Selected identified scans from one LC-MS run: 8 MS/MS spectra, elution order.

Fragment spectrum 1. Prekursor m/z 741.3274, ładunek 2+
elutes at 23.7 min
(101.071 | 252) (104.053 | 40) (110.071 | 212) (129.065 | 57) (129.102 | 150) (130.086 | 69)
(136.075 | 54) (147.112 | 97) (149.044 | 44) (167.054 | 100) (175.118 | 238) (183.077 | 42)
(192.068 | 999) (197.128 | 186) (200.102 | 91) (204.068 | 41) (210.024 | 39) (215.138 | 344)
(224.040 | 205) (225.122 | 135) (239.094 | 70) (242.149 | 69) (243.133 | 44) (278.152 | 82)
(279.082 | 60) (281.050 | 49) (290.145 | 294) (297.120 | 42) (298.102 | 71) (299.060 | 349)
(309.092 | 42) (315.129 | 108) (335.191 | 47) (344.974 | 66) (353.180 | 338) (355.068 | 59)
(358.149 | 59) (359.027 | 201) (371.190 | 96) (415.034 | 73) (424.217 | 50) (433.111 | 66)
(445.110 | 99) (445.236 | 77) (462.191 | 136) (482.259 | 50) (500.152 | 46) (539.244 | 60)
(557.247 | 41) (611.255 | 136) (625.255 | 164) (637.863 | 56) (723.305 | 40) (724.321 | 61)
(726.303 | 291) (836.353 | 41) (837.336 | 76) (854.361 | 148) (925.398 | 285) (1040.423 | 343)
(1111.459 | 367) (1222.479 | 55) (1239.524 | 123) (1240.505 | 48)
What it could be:
  EIQADAQTYGDDR	99%
Peak annotations: 101.071 (imm(Q)) | 136.075 (imm(Y)) | 175.118 (y1) | 200.102 (int QA) | 215.138 (a2) | 225.122 (b2-18) | 242.149 (int IQ) | 243.133 (b2) | 290.145 (y2) | 315.129 (int QAD) | 353.180 (b3-18) | 371.190 (b3) | 424.217 (b4-18) | 462.191 (y4) | 539.244 (b5-18) | 625.255 (y5) | 726.303 (y6) | 836.353 (y7-18) | 837.336 (y7-17) | 854.361 (y7) | 925.398 (y8) | 1040.423 (y9) | 1111.459 (y10) | 1222.479 (y11-17) | 1239.524 (y11)

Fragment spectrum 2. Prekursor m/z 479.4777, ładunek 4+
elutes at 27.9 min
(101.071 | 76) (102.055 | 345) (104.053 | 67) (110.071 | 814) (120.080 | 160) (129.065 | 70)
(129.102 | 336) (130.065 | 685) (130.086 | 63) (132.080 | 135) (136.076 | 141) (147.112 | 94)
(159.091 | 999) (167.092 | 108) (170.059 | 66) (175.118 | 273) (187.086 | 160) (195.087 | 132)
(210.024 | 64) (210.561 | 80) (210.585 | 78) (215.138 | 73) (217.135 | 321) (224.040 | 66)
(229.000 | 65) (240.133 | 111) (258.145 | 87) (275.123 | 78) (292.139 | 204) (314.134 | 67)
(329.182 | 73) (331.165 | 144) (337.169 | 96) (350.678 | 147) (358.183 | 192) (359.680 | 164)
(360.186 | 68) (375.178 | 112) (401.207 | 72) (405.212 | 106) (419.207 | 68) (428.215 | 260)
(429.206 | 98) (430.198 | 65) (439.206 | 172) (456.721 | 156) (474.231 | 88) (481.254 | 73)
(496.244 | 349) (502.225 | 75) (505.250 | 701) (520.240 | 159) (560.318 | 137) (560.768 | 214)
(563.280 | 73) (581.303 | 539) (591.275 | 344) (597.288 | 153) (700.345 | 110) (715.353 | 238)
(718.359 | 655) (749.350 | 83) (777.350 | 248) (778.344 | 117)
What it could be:
  KEFDAWEPGHHTGTFR	99%
Peak annotations: 102.055 (imm(E)) | 110.071 (imm(H)) | 120.080 (imm(F)) | 159.091 (imm(W)) | 167.092 (int GH-28) | 175.118 (y1) | 195.087 (int GH) | 240.133 (b2-18) | 258.145 (b2) | 275.123 (int HH) | 292.139 (int PGH) | 337.169 (y9^3) | 350.678 (y6-18^2) | 359.680 (y6^2) | 405.212 (b3) | 419.207 (y7-18^2) | 428.215 (y7^2) | 456.721 (y8^2) | 496.244 (y9-18^2) | 502.225 (b8^2) | 505.250 (y9^2) | 520.240 (b4) | 560.768 (y10-18^2) | 563.280 (a5) | 581.303 (y5) | 591.275 (b5) | 700.345 (y6-18) | 718.359 (y6) | 777.350 (b6)

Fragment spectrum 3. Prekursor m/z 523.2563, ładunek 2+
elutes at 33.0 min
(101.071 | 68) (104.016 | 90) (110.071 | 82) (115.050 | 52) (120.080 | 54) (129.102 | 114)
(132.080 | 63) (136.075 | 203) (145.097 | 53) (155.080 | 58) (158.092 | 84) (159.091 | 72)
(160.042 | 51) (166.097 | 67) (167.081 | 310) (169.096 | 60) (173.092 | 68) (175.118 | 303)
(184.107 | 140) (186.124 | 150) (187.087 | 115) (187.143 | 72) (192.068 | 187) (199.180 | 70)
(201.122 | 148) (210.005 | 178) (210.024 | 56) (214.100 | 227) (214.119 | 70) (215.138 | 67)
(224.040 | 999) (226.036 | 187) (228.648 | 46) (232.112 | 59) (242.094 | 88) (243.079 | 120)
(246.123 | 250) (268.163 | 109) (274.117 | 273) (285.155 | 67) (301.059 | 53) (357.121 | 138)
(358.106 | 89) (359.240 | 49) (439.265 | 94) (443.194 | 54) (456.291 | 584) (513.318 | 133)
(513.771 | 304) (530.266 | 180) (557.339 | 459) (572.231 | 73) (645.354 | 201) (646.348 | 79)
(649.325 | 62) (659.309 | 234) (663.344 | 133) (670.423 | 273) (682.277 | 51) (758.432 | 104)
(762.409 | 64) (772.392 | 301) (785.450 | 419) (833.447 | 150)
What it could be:
  SWLEGGPGSR	90%
Peak annotations: 158.092 (y1-17) | 159.091 (imm(W)) | 175.118 (y1) | 246.123 (a2) | 274.117 (b2) | 530.266 (y6) | 659.309 (y7) | 772.392 (y8)

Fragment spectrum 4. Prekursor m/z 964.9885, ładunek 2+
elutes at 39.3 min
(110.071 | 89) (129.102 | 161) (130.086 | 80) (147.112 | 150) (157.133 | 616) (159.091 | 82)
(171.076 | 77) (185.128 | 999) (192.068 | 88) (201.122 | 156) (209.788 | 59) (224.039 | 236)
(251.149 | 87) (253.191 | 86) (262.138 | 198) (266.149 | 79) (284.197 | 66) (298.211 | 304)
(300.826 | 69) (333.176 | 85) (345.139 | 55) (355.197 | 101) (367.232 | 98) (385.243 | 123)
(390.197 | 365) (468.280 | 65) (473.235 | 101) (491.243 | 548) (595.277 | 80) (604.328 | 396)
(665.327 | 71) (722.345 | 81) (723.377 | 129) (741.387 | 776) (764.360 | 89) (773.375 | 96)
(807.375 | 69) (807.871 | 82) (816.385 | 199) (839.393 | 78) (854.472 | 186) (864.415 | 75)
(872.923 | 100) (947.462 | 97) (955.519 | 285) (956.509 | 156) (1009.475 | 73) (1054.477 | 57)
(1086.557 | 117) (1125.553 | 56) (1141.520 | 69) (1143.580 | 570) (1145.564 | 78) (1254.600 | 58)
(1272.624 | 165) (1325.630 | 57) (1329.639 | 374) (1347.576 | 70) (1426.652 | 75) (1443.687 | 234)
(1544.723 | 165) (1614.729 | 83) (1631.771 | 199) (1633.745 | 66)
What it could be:
  ALLSTNGEGMTIHLTGADK	99%
Peak annotations: 110.071 (imm(H)) | 129.102 (y1-18) | 130.086 (y1-17) | 147.112 (y1) | 157.133 (a2) | 185.128 (b2) | 201.122 (int LS) | 251.149 (int IH) | 262.138 (y2) | 298.211 (b3) | 333.176 (y3) | 345.139 (int TGAD) | 367.232 (b4-18) | 385.243 (b4) | 390.197 (y4) | 468.280 (b5-18) | 473.235 (y5-18) | 491.243 (y5) | 604.328 (y6) | 665.327 (y13^2) | 722.345 (y14^2) | 723.377 (y7-18) | 741.387 (y7) | 764.360 (y15-17^2) | 807.375 (y16-18^2) | 807.871 (y16-17^2) | 816.385 (y16^2) | 854.472 (y8) | 864.415 (y17-17^2) | 872.923 (y17^2) | 955.519 (y9) | 1086.557 (y10) | 1143.580 (y11) | 1254.600 (y12-18) | 1272.624 (y12) | 1329.639 (y13) | 1426.652 (y14-17) | 1443.687 (y14) | 1544.723 (y15) | 1614.729 (y16-17) | 1631.771 (y16)

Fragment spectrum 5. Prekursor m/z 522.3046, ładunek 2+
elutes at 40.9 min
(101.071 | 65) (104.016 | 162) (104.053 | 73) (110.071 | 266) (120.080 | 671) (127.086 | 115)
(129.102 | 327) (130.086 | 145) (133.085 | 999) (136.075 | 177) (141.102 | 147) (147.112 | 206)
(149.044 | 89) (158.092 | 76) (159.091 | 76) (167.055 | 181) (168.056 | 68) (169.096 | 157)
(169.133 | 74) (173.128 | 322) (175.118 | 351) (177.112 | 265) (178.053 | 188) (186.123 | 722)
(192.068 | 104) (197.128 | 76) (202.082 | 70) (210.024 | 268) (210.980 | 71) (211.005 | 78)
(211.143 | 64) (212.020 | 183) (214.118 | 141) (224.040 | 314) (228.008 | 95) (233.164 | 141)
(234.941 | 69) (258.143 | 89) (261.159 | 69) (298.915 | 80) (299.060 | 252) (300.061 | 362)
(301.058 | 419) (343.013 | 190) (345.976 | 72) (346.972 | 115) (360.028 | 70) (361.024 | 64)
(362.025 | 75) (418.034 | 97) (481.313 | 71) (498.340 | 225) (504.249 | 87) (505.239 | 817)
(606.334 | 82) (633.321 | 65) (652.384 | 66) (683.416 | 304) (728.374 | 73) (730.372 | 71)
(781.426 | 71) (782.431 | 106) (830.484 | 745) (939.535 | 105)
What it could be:
  NVFGQPLLR	95%
Peak annotations: 101.071 (imm(Q)) | 120.080 (imm(F)) | 158.092 (y1-17) | 175.118 (y1) | 186.123 (a2) | 214.118 (b2) | 481.313 (y4-17) | 498.340 (y4) | 683.416 (y6) | 830.484 (y7)

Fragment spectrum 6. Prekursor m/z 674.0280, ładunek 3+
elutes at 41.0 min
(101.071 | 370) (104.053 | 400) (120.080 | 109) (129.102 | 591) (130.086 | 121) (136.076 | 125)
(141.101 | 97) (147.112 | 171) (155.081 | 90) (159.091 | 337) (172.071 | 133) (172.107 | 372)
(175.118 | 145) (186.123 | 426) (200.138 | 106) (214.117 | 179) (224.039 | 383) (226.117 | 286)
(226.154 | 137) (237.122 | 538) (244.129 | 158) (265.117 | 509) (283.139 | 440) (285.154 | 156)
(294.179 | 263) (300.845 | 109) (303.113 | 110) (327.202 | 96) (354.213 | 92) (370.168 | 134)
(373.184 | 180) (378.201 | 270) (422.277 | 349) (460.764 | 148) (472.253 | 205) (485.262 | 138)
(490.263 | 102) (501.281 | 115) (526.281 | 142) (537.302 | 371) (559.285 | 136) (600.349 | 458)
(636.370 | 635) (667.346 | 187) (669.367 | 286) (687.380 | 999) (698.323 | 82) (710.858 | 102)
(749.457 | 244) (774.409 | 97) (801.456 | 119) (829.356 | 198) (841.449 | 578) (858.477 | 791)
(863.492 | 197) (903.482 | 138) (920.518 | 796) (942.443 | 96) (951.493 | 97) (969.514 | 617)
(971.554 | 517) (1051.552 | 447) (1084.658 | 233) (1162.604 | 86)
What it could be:
  KPQFVSPGQMGNIVDKFK	99%
Peak annotations: 101.071 (imm(Q)) | 104.053 (imm(M)) | 120.080 (imm(F)) | 129.102 (y1-18) | 130.086 (y1-17) | 147.112 (y1) | 155.081 (int PG) | 172.071 (int GN) | 226.117 (int PQ) | 226.154 (b2) | 244.129 (int DK) | 283.139 (int PGQ) | 285.154 (int GNI) | 294.179 (y2) | 303.113 (int MGN) | 327.202 (int NIV) | 354.213 (b3) | 373.184 (int PQF) | 422.277 (y3) | 460.764 (y8^2) | 472.253 (int PQFV) | 485.262 (b9^2) | 490.263 (int VDKF) | 501.281 (b4) | 526.281 (y9^2) | 537.302 (y4) | 559.285 (int PQFVS) | 600.349 (b5) | 636.370 (y5) | 667.346 (y12^2) | 669.367 (b6-18) | 687.380 (b6) | 710.858 (y13^2) | 749.457 (y6) | 841.449 (b8) | 863.492 (y7) | 903.482 (y8-17) | 920.518 (y8) | 951.493 (b9-18) | 969.514 (b9) | 1051.552 (y9) | 1162.604 (y10-17)

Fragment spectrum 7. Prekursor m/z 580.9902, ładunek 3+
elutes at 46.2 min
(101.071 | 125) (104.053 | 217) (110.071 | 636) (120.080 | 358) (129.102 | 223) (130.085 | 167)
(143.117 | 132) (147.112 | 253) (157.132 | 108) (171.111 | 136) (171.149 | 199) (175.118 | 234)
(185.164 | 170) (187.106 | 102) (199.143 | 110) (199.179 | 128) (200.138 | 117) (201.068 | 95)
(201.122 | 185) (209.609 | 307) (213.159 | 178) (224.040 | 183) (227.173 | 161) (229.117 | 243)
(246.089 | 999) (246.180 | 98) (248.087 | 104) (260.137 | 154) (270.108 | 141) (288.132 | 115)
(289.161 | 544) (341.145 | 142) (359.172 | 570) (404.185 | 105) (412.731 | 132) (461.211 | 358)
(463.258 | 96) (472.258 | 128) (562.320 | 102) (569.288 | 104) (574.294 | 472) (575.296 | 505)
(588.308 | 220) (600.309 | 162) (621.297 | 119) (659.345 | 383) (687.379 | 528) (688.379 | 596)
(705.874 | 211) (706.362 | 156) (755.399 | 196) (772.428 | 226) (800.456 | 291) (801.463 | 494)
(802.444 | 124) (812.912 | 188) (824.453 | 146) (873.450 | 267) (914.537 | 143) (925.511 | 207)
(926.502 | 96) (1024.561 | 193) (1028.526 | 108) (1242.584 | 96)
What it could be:
  QGTAFLVVTHDLQLAK	90%
Peak annotations: 101.071 (a1) | 110.071 (imm(H)) | 120.080 (imm(F)) | 129.102 (y1-18) | 130.085 (y1-17) | 147.112 (y1) | 200.138 (y2-18) | 201.122 (y2-17) | 270.108 (b3-17) | 341.145 (b4-17) | 412.731 (y7^2) | 463.258 (y8^2) | 562.320 (y10^2) | 600.309 (b6-18) | 705.874 (b13^2) | 824.453 (y7) | 925.511 (y8) | 1024.561 (y9)

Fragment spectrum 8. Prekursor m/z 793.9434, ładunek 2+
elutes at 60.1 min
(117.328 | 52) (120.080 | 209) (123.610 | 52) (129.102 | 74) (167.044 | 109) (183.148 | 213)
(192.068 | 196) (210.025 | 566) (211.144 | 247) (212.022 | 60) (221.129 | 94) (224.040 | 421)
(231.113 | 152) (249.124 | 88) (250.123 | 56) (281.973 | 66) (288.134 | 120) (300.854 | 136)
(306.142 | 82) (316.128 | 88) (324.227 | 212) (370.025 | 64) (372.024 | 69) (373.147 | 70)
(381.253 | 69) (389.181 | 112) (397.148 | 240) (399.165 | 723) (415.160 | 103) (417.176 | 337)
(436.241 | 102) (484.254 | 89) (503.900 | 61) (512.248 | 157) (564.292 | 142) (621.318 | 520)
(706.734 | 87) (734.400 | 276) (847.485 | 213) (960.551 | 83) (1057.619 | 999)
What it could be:
  (-17.03)-QGFTLPLLIGGATTSK	99%
Peak annotations: 120.080 (imm(F)) | 129.102 (y1-18) | 183.148 (int LP-28) | 211.144 (int LP) | 221.129 (int FT-28) | 231.113 (int FT-18) | 249.124 (int FT) | 288.134 (a3) | 306.142 (int GFT) | 316.128 (b3) | 324.227 (int LPL) | 389.181 (a4) | 399.165 (b4-18) | 417.176 (b4) | 436.241 (y4) | 512.248 (b5-18) | 564.292 (y6) | 621.318 (y7) | 734.400 (y8) | 847.485 (y9) | 1057.619 (y11)

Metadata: The proteins had been digested by trypsin. The peptides were measured on Q Exactive HF.